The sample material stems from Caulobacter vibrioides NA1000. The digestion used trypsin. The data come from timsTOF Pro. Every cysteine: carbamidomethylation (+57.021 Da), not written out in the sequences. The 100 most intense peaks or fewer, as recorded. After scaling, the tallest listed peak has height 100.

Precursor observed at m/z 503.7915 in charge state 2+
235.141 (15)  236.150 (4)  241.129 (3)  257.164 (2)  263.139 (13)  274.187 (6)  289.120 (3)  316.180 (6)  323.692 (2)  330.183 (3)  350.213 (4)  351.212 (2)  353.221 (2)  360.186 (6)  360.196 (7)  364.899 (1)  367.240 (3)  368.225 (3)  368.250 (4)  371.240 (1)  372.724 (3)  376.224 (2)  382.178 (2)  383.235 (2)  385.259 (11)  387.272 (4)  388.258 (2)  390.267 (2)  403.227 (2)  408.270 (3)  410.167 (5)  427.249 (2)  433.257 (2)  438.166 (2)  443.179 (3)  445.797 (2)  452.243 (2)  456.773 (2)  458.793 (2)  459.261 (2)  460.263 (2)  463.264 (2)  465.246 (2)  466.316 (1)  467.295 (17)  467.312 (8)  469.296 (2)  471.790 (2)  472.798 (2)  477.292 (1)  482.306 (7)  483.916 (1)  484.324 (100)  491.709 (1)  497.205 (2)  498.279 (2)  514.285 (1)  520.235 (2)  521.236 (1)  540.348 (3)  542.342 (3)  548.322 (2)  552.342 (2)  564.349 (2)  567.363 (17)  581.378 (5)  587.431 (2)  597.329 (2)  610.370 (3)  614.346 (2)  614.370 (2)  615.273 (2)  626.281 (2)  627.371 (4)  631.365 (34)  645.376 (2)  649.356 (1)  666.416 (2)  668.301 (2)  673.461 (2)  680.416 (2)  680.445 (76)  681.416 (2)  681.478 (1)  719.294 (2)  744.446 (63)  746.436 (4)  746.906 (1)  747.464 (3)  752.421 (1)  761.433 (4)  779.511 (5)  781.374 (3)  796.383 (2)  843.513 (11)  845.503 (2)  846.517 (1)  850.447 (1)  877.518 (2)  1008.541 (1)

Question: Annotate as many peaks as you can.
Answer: 235.141 (a2), 257.164 (y2-NH3), 263.139 (b2), 274.187 (y2), 316.180 (y5^2+), 360.196 (int. VLM[Oxidation]), 372.724 (y6^2+), 376.224 (b3), 387.272 (y3), 459.261 (b4-CH4SO), 466.316 (y4-H2O), 467.295 (y4-NH3), 471.790 (p-CH4SO^2+), 484.324 (y4), 514.285 (int. M[Oxidation]PLR), 567.363 (y5-CH4SO), 631.365 (y5), 680.445 (y6-CH4SO), 744.446 (y6), 779.511 (y7-CH4SO), 843.513 (y7)

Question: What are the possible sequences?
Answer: YVLM[Oxidation]PLRV 0.99

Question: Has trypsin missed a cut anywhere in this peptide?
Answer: Yes, 1: after R7.

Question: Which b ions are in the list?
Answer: b2 and b3.

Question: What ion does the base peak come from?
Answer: The ion at m/z 484.324 is y4, corresponding to the last 4 residues (PLRV), charge 1+.

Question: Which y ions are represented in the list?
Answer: y2, y3, y4, y5, y6 and y7.